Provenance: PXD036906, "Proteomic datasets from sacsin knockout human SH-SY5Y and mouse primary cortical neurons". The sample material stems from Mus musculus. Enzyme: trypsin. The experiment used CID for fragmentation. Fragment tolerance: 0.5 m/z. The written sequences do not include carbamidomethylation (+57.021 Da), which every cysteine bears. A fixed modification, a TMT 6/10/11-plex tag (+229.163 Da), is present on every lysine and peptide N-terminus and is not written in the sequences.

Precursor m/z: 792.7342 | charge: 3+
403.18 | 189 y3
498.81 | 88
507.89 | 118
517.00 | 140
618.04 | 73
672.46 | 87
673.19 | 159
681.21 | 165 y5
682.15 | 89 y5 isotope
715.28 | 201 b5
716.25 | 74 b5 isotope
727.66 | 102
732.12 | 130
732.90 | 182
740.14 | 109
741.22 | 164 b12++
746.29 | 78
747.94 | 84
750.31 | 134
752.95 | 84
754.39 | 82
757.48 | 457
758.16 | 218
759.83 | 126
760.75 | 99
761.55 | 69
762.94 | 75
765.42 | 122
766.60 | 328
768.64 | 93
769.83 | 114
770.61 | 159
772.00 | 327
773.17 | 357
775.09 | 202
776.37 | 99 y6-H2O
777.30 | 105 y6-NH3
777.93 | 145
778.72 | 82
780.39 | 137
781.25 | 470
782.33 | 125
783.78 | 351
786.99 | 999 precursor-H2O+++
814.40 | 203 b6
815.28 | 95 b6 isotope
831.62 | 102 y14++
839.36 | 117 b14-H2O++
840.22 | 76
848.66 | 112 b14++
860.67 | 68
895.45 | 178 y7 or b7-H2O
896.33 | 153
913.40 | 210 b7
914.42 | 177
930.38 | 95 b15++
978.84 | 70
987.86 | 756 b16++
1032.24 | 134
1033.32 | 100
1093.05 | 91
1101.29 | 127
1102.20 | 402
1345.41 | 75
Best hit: EAGVEVVTENSHTLYDLDR [very strong]
Calculated monoisotopic mass: 2375.1808 Da
Bond coverage: 7 of 18
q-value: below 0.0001
Source protein: Cryptochrome-2 (Cry2, Q9R194)
Protein positions: 137-155
Species: Mus musculus
Stretches of unproven order: E1-E5, T8-H12, T13-L14, L17-R19